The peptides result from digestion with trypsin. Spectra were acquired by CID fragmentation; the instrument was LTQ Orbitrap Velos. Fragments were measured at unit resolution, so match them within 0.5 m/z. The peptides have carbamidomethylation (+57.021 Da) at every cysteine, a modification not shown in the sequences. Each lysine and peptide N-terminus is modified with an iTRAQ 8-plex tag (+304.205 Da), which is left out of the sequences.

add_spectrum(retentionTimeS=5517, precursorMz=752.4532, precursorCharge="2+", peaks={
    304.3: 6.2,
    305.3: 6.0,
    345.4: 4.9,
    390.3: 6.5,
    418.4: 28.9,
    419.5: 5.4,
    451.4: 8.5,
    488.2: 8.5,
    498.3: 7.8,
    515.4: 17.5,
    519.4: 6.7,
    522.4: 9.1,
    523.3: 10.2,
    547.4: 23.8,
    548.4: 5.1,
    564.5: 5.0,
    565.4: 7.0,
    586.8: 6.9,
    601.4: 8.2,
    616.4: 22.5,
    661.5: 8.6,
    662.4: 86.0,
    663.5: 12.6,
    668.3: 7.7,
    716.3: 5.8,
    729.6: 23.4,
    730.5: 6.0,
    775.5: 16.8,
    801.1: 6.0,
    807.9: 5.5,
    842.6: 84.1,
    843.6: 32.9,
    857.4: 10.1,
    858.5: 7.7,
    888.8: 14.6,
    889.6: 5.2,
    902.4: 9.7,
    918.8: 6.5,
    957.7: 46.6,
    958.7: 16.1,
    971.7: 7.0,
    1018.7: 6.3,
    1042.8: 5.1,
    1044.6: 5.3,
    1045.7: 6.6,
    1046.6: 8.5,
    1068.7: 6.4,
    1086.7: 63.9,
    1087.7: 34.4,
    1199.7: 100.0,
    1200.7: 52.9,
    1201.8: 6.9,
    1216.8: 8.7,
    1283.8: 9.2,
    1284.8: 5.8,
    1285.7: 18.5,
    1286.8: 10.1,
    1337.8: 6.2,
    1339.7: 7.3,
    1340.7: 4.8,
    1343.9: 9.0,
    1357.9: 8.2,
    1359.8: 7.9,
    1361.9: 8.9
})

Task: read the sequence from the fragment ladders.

The precursor ion (m/z 752.4532, charge 2+) has a neutral mass of 1502.892 Da.

For the y series, read from the C-terminus and start from water plus a proton (19.018):
y? 345.4: +326.4 = maybe Y + Y
y? 515.4: +170.0 = a gap (could be A + V, or G + L/I, in either order)
y? 616.4: +101.0 = T
y? 729.6: +113.2 = L/I
y? 842.6: +113.0 = L/I
y? 957.7: +115.1 = D
y? 1086.7: +129.0 = E
Last y ion to whole peptide (MH+): 417.2 = L/I with the terminal +304.21

We read the b series from the N-terminus, starting from a proton (1.007):
b1 418.4: +417.4 = L/I with the terminal +304.21
b2 547.4: +129.0 = E
b3 662.4: +115.0 = D
b4 775.5: +113.1 = L/I
b? 1046.6: +271.1 = a gap (could be D + R, in either order)
b? 1216.8: +170.2 = a gap (could be A + V, or G + L/I, in either order)
Gap from the last b ion to MH+ - H2O: 269.1 = a gap (could be L/I + R, in either order)

The complement of y 515.4 lies 57.1 from b 1046.6: G
The complement of y 345.4 lies 112.9 from b 1046.6: L/I
The complement of y 345.4 lies 57.3 from b 1216.8: G

So far the sequence reads LEDLLTGLG(269.1 Da), with masses in place of the unread parts. Mass does not tell L from I, so L stands for either.

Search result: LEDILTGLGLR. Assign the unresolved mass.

Gap 269.1 -> LR (269.185)
Its calculated mass is 1502.897 Da, and the precursor gives 1502.892.

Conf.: near certain
Annotation:
345.4 y3+
515.4 y5+
616.4 y6+
729.6 y7+
842.6 y8+
957.7 y9+
1086.7 y10+
418.4 b1+
547.4 b2+
662.4 b3+
775.5 b4+
1046.6 b7+
1216.8 b9+
1068.7 y10-H2O+
971.7 b6-H2O+
390.3 a1+
519.4 a2+
1018.7 a7+
419.5 b1+ isotope
548.4 b2+ isotope
663.5 b3+ isotope
730.5 y7+ isotope
843.6 y8+ isotope
958.7 y9+ isotope
1087.7 y10+ isotope